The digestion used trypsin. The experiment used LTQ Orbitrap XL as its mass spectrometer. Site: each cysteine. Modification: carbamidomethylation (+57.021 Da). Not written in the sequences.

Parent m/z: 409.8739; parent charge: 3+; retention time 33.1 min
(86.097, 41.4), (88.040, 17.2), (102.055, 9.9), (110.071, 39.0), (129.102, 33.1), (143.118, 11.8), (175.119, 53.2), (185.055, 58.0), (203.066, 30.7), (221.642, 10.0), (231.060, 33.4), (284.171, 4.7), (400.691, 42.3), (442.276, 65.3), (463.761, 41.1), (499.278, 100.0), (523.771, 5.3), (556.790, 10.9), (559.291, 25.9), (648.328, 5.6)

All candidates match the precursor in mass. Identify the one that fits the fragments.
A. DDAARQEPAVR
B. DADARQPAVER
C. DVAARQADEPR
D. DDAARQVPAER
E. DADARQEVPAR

A

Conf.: 99%
Peak labels: 175.119 [y1] | 442.276 [y4] | 221.642 [y4(2+)] | 463.761 [y8(2+)] | 499.278 [y9(2+)] | 556.790 [y10(2+)] | 231.060 [b2] | 88.040 [a1] | 203.066 [a2] | 102.055 [immonium E]